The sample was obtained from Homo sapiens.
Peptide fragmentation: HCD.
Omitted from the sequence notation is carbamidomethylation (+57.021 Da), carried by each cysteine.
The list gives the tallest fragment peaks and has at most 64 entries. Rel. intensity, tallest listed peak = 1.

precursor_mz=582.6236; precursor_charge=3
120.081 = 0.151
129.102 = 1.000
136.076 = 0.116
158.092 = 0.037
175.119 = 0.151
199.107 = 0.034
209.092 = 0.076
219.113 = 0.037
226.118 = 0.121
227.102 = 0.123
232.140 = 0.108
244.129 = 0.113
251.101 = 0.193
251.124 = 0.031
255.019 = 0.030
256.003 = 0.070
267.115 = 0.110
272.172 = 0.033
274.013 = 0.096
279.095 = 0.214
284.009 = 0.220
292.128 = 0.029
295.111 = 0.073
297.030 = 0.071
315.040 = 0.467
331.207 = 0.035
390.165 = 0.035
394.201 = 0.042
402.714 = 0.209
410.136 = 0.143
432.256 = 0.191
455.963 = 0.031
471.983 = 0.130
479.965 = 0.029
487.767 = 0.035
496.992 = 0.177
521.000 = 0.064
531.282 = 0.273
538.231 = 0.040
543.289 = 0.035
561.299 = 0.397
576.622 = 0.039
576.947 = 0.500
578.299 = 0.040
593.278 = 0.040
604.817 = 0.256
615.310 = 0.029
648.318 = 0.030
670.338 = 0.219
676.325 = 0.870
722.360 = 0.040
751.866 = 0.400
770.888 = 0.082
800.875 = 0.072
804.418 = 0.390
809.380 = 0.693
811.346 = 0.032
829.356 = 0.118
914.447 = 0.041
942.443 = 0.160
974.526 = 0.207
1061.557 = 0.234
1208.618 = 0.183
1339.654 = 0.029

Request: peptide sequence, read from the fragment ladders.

In neutral form, the 3+ precursor at m/z 582.6236 has a mass of 1744.849 Da.

y ladder (C-terminus first), start = water + proton (19.018):
y1 175.119: +156.101 = R
y2 232.140: +57.021 = G
y3 331.207: +99.067 = V
y4 432.256: +101.049 = T
y5 561.299: +129.043 = E
y6 676.325: +115.026 = D
y7 804.418: +128.093 = K
y9 974.526: +170.108 = a gap that fits A + V, or G + L/I (order open)
y10 1061.557: +87.031 = S
y11 1208.618: +147.061 = F
y12 1339.654: +131.036 = M
Step from the final y ion to the whole peptide (MH+): 406.20 = a stretch of undetermined residues

b ions, from the N-terminus, starting at a proton (1.007):
b2 244.129: +243.122 = a gap that fits D + K, or R + S (order open)
b4 538.231: +294.102 = a gap that fits F + M(+15.99), or M + Y (order open)
b(n) 829.356: +291.125 = a gap that fits Q + Y (order open)
b(n) 942.443: +113.087 = L/I

Between the cleavages of b 244.129 and y 1339.654, by the precursor mass: 163.08 = Y
Between the cleavages of b 829.356 and y 974.526, by the precursor mass: 57.02 = G

Sequence with mass gaps: <243.122>YMFSGLKDETVGR. I and L are not distinguished.

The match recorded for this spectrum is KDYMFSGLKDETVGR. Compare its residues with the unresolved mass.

KD weighs 243.122, for the gap of 243.122.
Total: 1744.845 Da calculated, 1744.849 Da from the precursor.

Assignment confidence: 0.99
Annotated peaks:
  676.33 y6
  809.38 y14(2+)
  576.95 precursor-NH3(3+)
  751.87 y13(2+)
  561.30 y5
  804.42 y7
  531.28 y10(2+)
  604.82 y11(2+)
  1061.56 y10
  670.34 y12(2+)
  279.10 int(DY)
  402.71 y7(2+)
  974.53 y9
  251.10 int(DY-CO)
  432.26 y4
  1208.62 y11
  942.44 b8
  175.12 y1
  120.08 Imm-F
  410.14 int(DYM)
  227.10 b2-NH3
  226.12 b2-H2O
  829.36 b7
  136.08 Imm-Y
  244.13 b2
  267.12 int(YM-CO)
  232.14 y2
  295.11 int(YM)
  800.88 y14-NH3(2+)
  394.20 y7-NH3(2+)
  914.45 a8
  538.23 b4
  593.28 b10(2+)
  576.62 precursor-H2O(3+)
  158.09 y1-NH3
  543.29 y5-H2O
  331.21 y3
  390.17 b3-NH3
  487.77 y9(2+)
  811.35 b7-H2O
  1339.65 y12
  292.13 int(FSG)